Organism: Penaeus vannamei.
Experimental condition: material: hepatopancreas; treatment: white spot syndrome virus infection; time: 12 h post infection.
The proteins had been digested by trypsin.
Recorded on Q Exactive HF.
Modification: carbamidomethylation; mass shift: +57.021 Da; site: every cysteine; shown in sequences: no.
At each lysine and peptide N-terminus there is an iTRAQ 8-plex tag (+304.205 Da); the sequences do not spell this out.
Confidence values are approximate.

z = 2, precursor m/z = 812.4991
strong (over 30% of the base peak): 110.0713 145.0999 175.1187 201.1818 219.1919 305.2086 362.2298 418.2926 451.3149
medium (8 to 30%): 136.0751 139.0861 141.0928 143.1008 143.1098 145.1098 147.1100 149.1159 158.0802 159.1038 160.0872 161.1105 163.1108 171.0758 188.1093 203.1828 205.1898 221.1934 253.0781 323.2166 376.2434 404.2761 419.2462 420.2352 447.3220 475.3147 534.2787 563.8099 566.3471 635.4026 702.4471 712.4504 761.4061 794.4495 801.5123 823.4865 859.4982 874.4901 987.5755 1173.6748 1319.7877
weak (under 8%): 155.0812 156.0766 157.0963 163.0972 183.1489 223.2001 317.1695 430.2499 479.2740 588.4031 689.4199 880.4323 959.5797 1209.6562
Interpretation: GILNVSAVDK
Chance of being right: 99%
Next best: none
Mods: only the fixed ones; Elemental formula: C58[13C]14H126N18[15N]2O21; Precursor error: +1.2 ppm; Share of listed intensity explained: 17%; Bonds covered: 8 of 9; Order not fixed by the main ion series: S6-A7
Assigned peaks: y1 (451.3149); b1 (362.2298); b2 (475.3147); b4 (702.4471); a2 (447.3220); b5 (801.5123); y2 (566.3471); b9 (1173.6748); y5 (823.4865); b3 (588.4031); b7 (959.5797)